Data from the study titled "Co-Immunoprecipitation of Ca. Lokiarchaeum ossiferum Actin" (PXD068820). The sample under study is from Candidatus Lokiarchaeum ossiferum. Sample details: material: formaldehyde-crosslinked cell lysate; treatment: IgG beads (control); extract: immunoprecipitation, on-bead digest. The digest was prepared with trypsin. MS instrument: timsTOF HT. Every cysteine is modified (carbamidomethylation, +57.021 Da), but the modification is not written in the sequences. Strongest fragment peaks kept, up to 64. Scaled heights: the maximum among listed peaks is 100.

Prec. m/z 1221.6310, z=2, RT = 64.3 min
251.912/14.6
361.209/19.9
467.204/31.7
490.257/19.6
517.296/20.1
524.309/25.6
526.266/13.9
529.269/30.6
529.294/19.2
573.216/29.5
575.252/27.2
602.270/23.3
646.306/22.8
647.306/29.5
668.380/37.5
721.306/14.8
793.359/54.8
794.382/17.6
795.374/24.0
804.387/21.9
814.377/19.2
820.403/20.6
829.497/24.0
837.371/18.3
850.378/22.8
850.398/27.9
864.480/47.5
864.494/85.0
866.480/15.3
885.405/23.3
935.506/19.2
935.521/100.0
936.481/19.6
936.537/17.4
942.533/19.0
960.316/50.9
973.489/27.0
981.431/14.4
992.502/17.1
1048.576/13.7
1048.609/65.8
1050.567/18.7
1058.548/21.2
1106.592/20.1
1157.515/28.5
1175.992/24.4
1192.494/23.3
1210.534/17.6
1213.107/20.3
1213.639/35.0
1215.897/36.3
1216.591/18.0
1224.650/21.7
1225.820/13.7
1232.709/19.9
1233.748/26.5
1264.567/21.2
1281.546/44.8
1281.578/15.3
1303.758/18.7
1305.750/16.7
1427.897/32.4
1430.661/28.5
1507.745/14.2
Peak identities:
524.309 → y4
864.480 → y8
935.521 → y9 +A
1048.609 → y10 +I
1232.709 → y12 +AI
1303.758 → y13 +A
646.306 → b7
793.359 → b8 +F
850.398 → b9 +G
981.431 → b10 +M
1210.534 → b13 +GTA
1281.578 → b14 +A
1507.745 → b16 +II
1213.107 → precursor-NH3^2+
Top hit: SGSLTEAFGMGTAAIIAPVGSITYK
Posterior probability: 90%
Next best: n/a
PTMs: none
Chemical formula: C109H176N26O35S
Monoisotopic mass: 2441.2512 Da
Share of listed intensity explained: 27%
Cleavages seen: 11 of 24
From protein: Branched-chain-amino-acid transaminase (NEF87_001447, A0ABY6HQJ4)
Organism: Candidatus Lokiarchaeum
Measured neutral mass: 2441.247 Da
Residues whose order the peaks leave open: S1-A7, G11-T12, P18-S21, I22-K25